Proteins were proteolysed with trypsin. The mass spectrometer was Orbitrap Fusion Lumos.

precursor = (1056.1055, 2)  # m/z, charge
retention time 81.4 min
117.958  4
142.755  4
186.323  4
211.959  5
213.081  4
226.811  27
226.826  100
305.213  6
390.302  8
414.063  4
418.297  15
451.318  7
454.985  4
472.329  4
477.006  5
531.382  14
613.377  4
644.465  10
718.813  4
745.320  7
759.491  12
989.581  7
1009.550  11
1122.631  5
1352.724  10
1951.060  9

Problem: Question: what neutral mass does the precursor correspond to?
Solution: By the relation M = (m/z − 1.00728) × 2, M is 2110.196 Da.

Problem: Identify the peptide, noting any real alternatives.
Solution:
1. [+304.2071]-ILLDTELTAEQEK[+304.2071] - 0.99

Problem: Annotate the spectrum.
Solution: intact tag (305.213), a1 (390.302), b1 (418.297), y1 (451.318), b2 (531.382), b3 (644.465), b4 (759.491), b6 (989.581), y6 (1009.550), y7 (1122.631), y9 (1352.724)